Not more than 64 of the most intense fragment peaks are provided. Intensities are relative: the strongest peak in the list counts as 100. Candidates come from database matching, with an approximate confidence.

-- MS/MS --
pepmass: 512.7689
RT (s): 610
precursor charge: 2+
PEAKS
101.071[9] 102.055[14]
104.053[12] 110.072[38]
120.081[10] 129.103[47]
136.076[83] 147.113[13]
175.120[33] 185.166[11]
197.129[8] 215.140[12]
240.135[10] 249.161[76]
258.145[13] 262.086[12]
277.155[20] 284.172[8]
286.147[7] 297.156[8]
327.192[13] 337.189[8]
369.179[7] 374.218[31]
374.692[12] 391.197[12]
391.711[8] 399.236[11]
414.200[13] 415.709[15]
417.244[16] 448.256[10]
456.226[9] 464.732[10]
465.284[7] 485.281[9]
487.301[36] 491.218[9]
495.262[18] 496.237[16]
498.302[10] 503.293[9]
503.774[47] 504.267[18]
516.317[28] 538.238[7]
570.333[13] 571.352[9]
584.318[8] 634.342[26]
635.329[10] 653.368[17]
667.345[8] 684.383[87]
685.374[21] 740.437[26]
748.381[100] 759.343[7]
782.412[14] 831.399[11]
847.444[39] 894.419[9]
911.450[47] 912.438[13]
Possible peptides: {"IYNM[Oxidation]IAQR": "99%"}
Modified residues: oxidation on M4; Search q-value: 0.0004; Species: Acididesulfobacillus acetoxydans; Neutral mass: 1023.523 Da; Order not shown by the fragments: A6-Q7
Peak assignments: 101.071 imm(Q) | 104.053 imm(M) | 136.076 imm(Y) | 175.120 y1 | 249.161 a2 | 262.086 int(NM[Oxidation]) | 277.155 b2 | 286.147 y2-17 | 374.218 y3 | 374.692 y6^2 | 391.197 b3 | 456.226 y7^2 | 487.301 y4 | 538.238 b4 | 634.342 y5 | 684.383 y6-64 | 748.381 y6 | 847.444 y7-64 | 894.419 y7-17 | 911.450 y7

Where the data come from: The sample was sourced from Acididesulfobacillus acetoxydans. Recorded for this sample: strain: DSM 29876; material: cells; medium: anoxic basal medium with glycerol and yeast extract; time: mid-exponential phase; treatment: nitrate as electron acceptor (20 mM nitrate). The peptides result from digestion with trypsin. Fragmentation was carried out by HCD, with Orbitrap Exploris 480 as the instrument.